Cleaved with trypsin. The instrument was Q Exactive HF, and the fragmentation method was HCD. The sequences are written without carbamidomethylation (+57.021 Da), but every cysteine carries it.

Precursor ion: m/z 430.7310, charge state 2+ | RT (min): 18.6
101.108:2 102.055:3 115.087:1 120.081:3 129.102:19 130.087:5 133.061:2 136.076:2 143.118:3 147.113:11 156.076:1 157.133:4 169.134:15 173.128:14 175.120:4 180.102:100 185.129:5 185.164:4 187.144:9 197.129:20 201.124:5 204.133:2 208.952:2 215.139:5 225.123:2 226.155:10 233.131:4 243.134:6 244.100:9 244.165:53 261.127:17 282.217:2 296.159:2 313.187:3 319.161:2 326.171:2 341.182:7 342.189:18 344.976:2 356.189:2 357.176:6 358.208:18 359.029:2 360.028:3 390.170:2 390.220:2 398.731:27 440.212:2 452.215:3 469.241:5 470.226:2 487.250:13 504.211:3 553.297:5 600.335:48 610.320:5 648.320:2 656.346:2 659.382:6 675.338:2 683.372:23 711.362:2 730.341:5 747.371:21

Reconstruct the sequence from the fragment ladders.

The precursor m/z of 430.7310 at charge 2+ translates to a neutral mass of 859.447 Da.

Here is the y series, read from the C-terminus and starting from water plus a proton (19.018):
y1 147.113: +128.095 = K
y2 244.165: +97.052 = P
y3 358.208: +114.043 = N
y4 487.250: +129.042 = E
y5 600.335: +113.085 = L/I
y6 747.371: +147.036 = M(+15.99)
Spacing between the final y ion and MH+: 113.08 = L/I

The matched peptide is LM[+15.9949]LENPK, calculated mass 859.447 Da. The ladders do not distinguish L from I.

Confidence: 0.99
Assigned peaks:
ion	m/z
K immonium	101.108
E immonium	102.055
y(1)-H2O	129.102
y(1)-NH3	130.087
y(1)	147.113
b(2)-CH4SO	197.129
y(2)-H2O	226.155
a(2)	233.131
y(2)	244.165
b(2)	261.127
y(3)-NH3	341.182
int(LEN)	357.176
y(3)	358.208
int(M[+15.9949]LE)	390.170
p-CH4SO^2	398.731
y(4)-H2O	469.241
y(4)-NH3	470.226
y(4)	487.250
int(M[+15.9949]LEN)	504.211
b(5)-CH4SO	553.297
y(5)	600.335
y(6)-CH4SO	683.372
y(6)-NH3	730.341
y(6)	747.371